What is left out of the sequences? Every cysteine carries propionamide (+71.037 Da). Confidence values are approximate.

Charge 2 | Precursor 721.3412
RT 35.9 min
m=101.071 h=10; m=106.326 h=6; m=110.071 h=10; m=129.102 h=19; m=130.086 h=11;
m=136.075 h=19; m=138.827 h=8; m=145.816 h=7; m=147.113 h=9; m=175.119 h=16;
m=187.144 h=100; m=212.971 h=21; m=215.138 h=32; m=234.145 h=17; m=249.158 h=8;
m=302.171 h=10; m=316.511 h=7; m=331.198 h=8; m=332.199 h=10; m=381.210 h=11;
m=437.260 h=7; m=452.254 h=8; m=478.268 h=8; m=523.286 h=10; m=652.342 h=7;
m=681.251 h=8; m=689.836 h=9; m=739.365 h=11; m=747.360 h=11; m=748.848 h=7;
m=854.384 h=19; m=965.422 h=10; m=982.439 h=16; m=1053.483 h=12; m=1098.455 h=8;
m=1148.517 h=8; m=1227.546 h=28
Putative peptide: TLSSAQDSEAAFSK
Probability correct: 99%
Formula: C60H96N16O25
Error: -3.7 ppm
Intensity explained: 65%
Bonds covered: 12 of 13
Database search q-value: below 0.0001
Protein match: Telomeric repeat-binding factor 2 (TERF2, A0AAA9SI19)
Precursor neutral mass: 1440.668 Da
Order not shown by the fragments: T1-L2
Peak annotations:
immonium Q: 101.07
y1-H2O: 129.10
y1-NH3: 130.09
y1: 147.11
a2: 187.14
b2: 215.14
y2: 234.15
b3: 302.17
y3: 381.21
y4: 452.25
y5: 523.29
y6: 652.34
y7: 739.37
y8: 854.38
y9-NH3: 965.42
y9: 982.44
y10: 1053.48
y12: 1227.55

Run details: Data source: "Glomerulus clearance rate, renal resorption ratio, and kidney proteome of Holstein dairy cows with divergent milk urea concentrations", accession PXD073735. The sample was taken from Bos taurus. Sample details: strain: German Holstein; material: kidney cortex and medulla; medium: total mixed ration, 15% crude protein. Proteins were proteolysed with trypsin. Acquisition was done on Q Exactive HF.